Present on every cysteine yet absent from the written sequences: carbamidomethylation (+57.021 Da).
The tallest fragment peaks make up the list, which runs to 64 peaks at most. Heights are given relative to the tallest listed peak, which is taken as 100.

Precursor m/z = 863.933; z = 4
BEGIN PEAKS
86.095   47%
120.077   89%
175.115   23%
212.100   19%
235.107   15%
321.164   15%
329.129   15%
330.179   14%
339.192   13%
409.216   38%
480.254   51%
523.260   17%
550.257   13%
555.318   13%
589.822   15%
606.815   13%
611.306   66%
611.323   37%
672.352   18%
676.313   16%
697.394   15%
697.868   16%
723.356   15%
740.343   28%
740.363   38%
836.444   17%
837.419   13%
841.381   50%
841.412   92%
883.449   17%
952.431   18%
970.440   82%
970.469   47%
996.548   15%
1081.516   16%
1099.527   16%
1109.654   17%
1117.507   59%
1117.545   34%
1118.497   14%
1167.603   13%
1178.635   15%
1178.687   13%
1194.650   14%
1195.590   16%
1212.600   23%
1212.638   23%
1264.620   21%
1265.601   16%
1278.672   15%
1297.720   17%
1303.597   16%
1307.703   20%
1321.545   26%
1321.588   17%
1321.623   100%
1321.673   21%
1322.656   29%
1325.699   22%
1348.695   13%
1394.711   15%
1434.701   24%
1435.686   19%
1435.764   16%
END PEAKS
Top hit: ESPNITDRWILSFMQSLIGFFETEMAAYR [90%]
Chemical formula: C157H234N38O46S2
Calculated mass: 3451.6581 Da
Explained intensity: 43%
Bond coverage: 13 of 28
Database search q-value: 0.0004
Source protein: Isoleucine--tRNA ligase, cytoplasmic (IARS1, P41252)
Location: 687-715
Taxon: Homo sapiens
Measured neutral mass: 3451.703 Da
Fragment assignments: 409.216 [y3] | 480.254 [y4] | 611.306 [y5] | 740.343 [y6] | 841.381 [y7] | 970.440 [y8] | 1117.507 [y9] | 1321.588 [y11] | 1434.701 [y12] | 1348.695 [y22²⁺] | 1099.527 [b9] | 550.257 [b9²⁺] | 1212.600 [b10] | 606.815 [b10²⁺] | 1325.699 [b11] | 321.164 [y2-NH3] | 952.431 [y8-H2O] | 1303.597 [y11-H2O] | 523.260 [b5-H2O] | 1081.516 [b9-H2O] | 1195.590 [b10-NH3] | 1307.703 [b11-H2O] | 1394.711 [b12-H2O] | 697.868 [b12-H2O²⁺] | 837.419 [b14-NH3²⁺] | 86.095 [imm(L/I)]

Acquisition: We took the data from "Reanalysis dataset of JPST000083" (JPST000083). organism=Homo sapiens. The sample: strain: 414C2 induced pluripotent stem cell line; material: cells. Protease: trypsin. The instrument in this experiment was TripleTOF 5600.